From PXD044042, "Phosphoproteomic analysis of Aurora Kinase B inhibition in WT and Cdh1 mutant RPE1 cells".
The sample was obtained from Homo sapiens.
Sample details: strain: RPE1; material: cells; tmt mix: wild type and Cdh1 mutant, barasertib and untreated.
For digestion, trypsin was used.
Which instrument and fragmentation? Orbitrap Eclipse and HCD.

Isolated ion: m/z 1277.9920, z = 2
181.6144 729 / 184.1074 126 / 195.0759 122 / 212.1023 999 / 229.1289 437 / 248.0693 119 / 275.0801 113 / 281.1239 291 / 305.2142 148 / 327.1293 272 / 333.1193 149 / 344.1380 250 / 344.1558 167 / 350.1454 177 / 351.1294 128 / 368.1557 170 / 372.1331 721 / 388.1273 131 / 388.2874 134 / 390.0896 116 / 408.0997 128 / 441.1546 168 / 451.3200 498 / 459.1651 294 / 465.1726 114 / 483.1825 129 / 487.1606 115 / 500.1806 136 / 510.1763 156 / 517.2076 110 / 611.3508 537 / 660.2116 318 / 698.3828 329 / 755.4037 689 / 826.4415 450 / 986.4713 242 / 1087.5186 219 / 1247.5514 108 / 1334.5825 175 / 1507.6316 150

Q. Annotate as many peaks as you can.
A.
- 451.32: y1 +K[TMTpro]
- 611.35: y2 +C[Carbamidomethyl]
- 698.38: y3 +S
- 755.40: y4 +G
- 826.44: y5 +A
- 986.47: y6 +C[Carbamidomethyl]
- 1087.52: y7 +T
- 1247.55: y8 +C[Carbamidomethyl]
- 1334.58: y9 +S
- 500.18: b4
- 660.21: b5 +C[Carbamidomethyl]
- 327.13: int DPN
- 372.13: int PNC[Carbamidomethyl]
- 390.09: int C[Carbamidomethyl]SC[Carbamidomethyl]-H2O
- 408.10: int C[Carbamidomethyl]SC[Carbamidomethyl]
- 459.17: int PNC[Carbamidomethyl]S
- 487.16: int DPNC[Carbamidomethyl]
- 305.21: whole tag

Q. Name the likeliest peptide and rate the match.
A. [Acetyl]-MDPNC[Carbamidomethyl]SC[Carbamidomethyl]AAGDSC[Carbamidomethyl]TC[Carbamidomethyl]AGSC[Carbamidomethyl]K[TMTpro], probability 99%

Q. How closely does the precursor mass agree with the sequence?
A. Error +1.9 ppm vs. calculated m/z 1277.9896.

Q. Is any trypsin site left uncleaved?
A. There are none.

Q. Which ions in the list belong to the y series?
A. y1, y2, y3, y4, y5, y6, y7, y8 and y9.

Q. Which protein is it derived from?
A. Metallothionein-2 (MT2A, P02795), residues 1 to 20.